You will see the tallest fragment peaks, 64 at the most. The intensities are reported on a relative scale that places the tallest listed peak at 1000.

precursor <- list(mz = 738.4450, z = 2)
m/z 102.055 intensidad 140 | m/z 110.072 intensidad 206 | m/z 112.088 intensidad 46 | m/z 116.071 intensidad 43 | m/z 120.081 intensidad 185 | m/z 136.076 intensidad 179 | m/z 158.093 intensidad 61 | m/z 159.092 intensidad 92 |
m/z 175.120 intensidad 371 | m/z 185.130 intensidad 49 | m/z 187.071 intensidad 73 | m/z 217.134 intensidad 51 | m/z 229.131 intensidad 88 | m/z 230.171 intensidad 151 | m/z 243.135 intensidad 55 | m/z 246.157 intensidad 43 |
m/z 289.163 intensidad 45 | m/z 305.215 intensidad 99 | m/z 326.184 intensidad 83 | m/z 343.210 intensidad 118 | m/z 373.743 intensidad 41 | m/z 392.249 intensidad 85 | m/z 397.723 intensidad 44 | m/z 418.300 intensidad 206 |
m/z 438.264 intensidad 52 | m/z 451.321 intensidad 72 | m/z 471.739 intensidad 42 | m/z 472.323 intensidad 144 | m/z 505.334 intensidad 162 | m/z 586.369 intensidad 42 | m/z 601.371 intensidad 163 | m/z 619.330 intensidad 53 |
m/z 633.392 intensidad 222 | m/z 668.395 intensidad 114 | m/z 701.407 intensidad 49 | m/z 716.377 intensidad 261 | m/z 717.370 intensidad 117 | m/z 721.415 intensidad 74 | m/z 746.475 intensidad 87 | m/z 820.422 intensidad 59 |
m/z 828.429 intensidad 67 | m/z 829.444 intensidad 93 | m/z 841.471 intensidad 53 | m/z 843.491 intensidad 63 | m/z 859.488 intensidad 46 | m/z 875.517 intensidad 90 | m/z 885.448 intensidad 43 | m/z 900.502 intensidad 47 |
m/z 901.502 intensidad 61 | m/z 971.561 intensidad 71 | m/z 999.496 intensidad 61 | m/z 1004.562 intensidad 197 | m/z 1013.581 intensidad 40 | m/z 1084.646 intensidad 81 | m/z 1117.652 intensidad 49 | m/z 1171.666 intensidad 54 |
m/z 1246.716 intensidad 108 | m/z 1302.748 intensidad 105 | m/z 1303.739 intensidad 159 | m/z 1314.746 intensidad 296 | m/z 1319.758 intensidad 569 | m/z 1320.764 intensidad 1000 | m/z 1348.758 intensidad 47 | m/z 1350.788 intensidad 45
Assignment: [TMTpro]-SLQLEELLAR [99%]
PTMs: a TMTpro tag on the N-terminus; Calculated monoisotopic mass: 1474.8680 Da; Precursor error: +5.1 ppm; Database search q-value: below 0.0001; Protein match: Sodium leak channel NALCN (Nalcn, Q8BXR5); Location: 1547-1556; Observed mass: 1474.875 Da
Fragment assignments: 175.120 = y1, 246.157 = y2, 472.323 = y4, 601.371 = y5, 843.491 = y7, 971.561 = y8, 1084.646 = y9, 392.249 = b1, 505.334 = b2, 633.392 = b3, 746.475 = b4, 875.517 = b5, 1004.562 = b6, 1117.652 = b7, 158.093 = y1-NH3, 229.131 = y2-NH3, 102.055 = imm(E), 112.088 = imm(R-NH3), 305.215 = intact tag

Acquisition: The analysed material came from Mus musculus. Sample conditions: material: medial prefrontal cortex. Digestion was done with trypsin. Acquisition instrument: Orbitrap Fusion Lumos.